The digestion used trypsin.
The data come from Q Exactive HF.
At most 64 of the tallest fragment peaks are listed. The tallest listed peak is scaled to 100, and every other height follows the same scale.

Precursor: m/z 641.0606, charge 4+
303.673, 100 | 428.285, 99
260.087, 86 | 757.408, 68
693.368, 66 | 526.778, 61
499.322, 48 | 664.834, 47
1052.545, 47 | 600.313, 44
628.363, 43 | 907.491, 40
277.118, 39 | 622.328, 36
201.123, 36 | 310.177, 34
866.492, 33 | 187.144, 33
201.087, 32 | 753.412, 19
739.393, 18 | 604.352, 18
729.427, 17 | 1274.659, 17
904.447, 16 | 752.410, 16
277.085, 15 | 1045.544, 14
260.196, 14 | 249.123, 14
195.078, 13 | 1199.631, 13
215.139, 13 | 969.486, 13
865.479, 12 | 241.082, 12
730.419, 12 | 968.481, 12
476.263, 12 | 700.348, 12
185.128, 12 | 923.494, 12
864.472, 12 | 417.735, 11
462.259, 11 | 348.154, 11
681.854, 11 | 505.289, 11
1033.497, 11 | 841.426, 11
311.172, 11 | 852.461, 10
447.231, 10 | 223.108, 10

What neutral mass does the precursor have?
Computed: 2560.213 Da. Method: (m/z − 1.00728) × 4.

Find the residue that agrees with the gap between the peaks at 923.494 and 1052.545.
The difference is 129.051, which corresponds to glutamate (E), residue mass 129.043.

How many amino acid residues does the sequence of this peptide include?
It contains 23 residues.

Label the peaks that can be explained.
428.285 -> y4 | 757.408 -> y7 | 526.778 -> b10++ | 499.322 -> y5 | 664.834 -> b12++ | 1052.545 -> b10 | 600.313 -> b11++ | 628.363 -> y6 | 277.118 -> int EF | 201.087 -> int AE | 739.393 -> y7-H2O | 604.352 -> b6 | 904.447 -> y8 | 277.085 -> int EM(+15.99) | 260.196 -> y2 | 249.123 -> int FT | 1199.631 -> b11 | 969.486 -> y9-CH4SO | 476.263 -> int PAAHV | 700.348 -> b13++ | 185.128 -> int AI | 923.494 -> b9 | 417.735 -> b8-H2O++ | 462.259 -> b9++ | 348.154 -> int AEF | 505.289 -> b5 | 1033.497 -> y9 | 852.461 -> b8

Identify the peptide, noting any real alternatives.
1. KPAAHVFTAEFEAEEM(+15.99)EEAPAIK | 0.99

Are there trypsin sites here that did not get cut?
None present.

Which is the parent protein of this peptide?
Ribosome hibernation promoting factor (raiA, A0AAX1K1E3), residues 104 to 126.

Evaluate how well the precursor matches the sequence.
Compared with the calculated m/z (641.0612), the error amounts to -0.9 ppm.